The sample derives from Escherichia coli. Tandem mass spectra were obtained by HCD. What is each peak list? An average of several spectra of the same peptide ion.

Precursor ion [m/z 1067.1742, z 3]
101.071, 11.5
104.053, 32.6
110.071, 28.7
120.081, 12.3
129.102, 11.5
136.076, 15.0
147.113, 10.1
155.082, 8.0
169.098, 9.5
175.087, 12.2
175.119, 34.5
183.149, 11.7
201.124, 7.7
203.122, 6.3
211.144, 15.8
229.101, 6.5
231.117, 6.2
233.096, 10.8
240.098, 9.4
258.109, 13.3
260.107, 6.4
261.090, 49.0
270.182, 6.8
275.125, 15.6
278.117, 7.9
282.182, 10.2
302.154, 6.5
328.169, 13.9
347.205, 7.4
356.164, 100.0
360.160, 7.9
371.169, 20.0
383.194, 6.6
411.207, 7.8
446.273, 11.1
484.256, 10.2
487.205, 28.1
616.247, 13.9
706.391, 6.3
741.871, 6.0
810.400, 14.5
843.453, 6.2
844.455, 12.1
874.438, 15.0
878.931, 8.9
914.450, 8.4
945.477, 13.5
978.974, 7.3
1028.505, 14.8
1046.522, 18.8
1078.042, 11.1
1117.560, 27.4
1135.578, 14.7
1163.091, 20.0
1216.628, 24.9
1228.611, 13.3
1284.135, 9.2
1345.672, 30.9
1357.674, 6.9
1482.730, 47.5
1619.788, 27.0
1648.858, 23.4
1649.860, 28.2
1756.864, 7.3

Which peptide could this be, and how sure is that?
1. C[Pyro-carbamidomethyl]LVMEQMGLVVEAHHHEVATAGQNEVATR (0.99)

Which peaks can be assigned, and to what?
y1 at 175.119; y3 at 347.205; y4 at 446.273; y8 at 874.438; y9 at 945.477; y10 at 1046.522; y11 at 1117.560; y12 at 1216.628; y13 at 1345.672; y14 at 1482.730; y14^2+ at 741.871; y15 at 1619.788; y15^2+ at 810.400; y16 at 1756.864; y16^2+ at 878.931; y17^2+ at 914.450; y18^2+ at 978.974; y19^2+ at 1028.505; y20^2+ at 1078.042; y22^2+ at 1163.091; y23^2+ at 1228.611; b3 at 356.164; b4 at 487.205; b5 at 616.247; y24-NH3^2+ at 1284.135; a2 at 229.101; a3 at 328.169; int(VM-CO) at 203.122; int(VM) at 231.117; int(ME-CO) at 233.096; int(EQ-H2O) at 240.098; int(EQ) at 258.109; int(QM) at 260.107; int(ME) at 261.090; int(GLV) at 270.182; int(HH) at 275.125; int(MGL) at 302.154; int(VME) at 360.160; int(AGQN) at 371.169; Imm-Q at 101.071; Imm-M at 104.053; Imm-H at 110.071

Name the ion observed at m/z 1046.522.
m/z 1046.522 corresponds to y10, i.e. the last 10 residues (TAGQNEVATR), charge 1+.

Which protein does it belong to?
Glutamine synthetase (glnA, P0A9C5), residues 197 to 225.